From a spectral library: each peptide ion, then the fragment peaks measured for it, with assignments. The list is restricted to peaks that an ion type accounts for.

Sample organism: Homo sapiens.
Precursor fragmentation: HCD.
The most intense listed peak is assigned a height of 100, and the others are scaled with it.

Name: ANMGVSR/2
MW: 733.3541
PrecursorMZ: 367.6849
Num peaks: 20
72.082 13 imm(V)
87.056 5 imm(N)
104.053 20 imm(M)
158.092 12 a2
169.061 27 b2-NH3
175.119 15 y1
186.087 80 b2
218.095 6 int. NM-CO
245.125 6 y2-NH3
246.091 4 int. NM
262.151 33 y2
275.144 5 y5++
300.101 6 b3-NH3
357.122 14 b4-NH3
359.171 2 p-NH3++
361.220 28 y3
418.241 100 y4
549.282 78 y5
646.297 12 y6-NH3
663.327 10 y6
Posterior probability: 0.99

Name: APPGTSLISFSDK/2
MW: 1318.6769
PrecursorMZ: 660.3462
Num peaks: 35
120.081 3 imm(F)
127.087 1 int. PG-CO
129.102 7 y1-H2O
130.086 4 y1-NH3
141.102 100 a2
147.113 6 y1
155.081 3 int. PG
169.097 60 b2
195.112 3 int. PP
235.107 1 int. SF
238.118 4 int. PGT-H2O
252.134 1 int. PPG
256.129 3 int. PGT
262.139 5 y2
266.149 4 b3
323.171 1 b4
343.161 3 int. PGTS
349.171 6 y3
353.180 1 int. PPGT
456.244 6 int. PGTSL
496.240 3 y4
567.294 8 y11-H2O++
569.328 3 int. PGTSLI
576.300 16 y11++
583.271 17 y5
615.822 6 y12-H2O++
624.337 1 b7
624.826 83 y12++
696.357 7 y6
809.440 6 y7
896.474 5 y8
997.515 3 y9
1054.542 12 y10
1133.582 9 y11-H2O
1151.593 90 y11
Posterior probability: 0.99

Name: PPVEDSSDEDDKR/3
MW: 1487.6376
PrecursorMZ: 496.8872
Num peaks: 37
143.597 9 y2-NH3++
147.076 9 int. SS-CO
152.111 6 y2++
157.061 7 int. SS-H2O
158.092 8 y1-NH3
169.133 60 int. PV-CO
175.071 10 int. SS
175.119 65 y1
197.128 25 int. PV
201.124 9 int. VE-CO
209.624 19 y3++
227.066 6 int. ED-H2O
229.118 8 int. VE
245.076 11 int. ED
267.137 9 y4++
286.187 7 y2-NH3
294.180 14 b3
303.213 100 y2
322.653 27 y5-H2O++
326.171 10 int. PVE
331.658 7 y5++
418.240 23 y3
423.223 20 b4
441.195 11 int. PVED
528.228 7 int. PVEDS
533.267 30 y4
538.249 36 b5
589.231 10 y10-H2O++
607.271 12 b6-H2O
625.281 13 b6
644.295 13 y5-H2O
662.308 26 y5
694.301 10 b7-H2O
777.334 27 y6
827.340 21 b8
864.368 14 y7
951.399 18 y8
Posterior probability: 0.99